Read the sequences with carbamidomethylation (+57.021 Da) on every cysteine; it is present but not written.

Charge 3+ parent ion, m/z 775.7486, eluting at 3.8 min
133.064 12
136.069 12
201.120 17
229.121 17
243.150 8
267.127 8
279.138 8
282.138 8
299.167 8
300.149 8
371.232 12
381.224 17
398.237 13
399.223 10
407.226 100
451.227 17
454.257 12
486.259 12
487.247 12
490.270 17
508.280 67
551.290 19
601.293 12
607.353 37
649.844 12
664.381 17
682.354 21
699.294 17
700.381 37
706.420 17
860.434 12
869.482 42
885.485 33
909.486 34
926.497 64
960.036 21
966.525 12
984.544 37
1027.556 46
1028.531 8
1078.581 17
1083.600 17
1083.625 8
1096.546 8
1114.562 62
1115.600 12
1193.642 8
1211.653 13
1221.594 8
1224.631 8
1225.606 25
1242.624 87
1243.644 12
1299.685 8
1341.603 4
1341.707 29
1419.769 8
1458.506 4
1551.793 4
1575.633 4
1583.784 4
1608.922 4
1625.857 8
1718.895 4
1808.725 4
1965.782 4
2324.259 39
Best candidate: EVAVSTLGQVVQSTGYVVTPYK
Confidence: 98%
Mass error: -1.0 ppm
Explained intensity: 67%
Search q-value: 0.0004
Observed mass: 2324.224 Da
Peaks accounted for: 407.226 is y3+; 1242.624 is y11+; 508.280 is y4+; 926.497 is y8+; 1114.562 is y10+; 1027.556 is y9+; 869.482 is y7+; 607.353 is y5+; 700.381 is b7+; 984.544 is b10+; 909.486 is y8-NH3+; 885.485 is b9+; 1341.707 is y12+; 1225.606 is y11-NH3+; 1083.600 is b11+; 201.120 is a2+; 229.121 is b2+; 490.270 is y4-H2O+; 706.420 is y6+; 1211.653 is b12+; 371.232 is a4+; 486.259 is b5+; 966.525 is b10-H2O+; 399.223 is b4+; 1096.546 is y10-H2O+; 1193.642 is b12-H2O+; 1224.631 is y11-H2O+; 1625.857 is y15+; 1551.793 is y14-NH3+; 1718.895 is b17+

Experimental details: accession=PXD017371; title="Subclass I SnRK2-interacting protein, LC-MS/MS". Sample origin: Arabidopsis thaliana. Sample details: material: seedlings, GFP immunoprecipitate; extract: anti-GFP co-immunoprecipitation. The sample was digested using trypsin. These spectra were measured on TripleTOF 5600.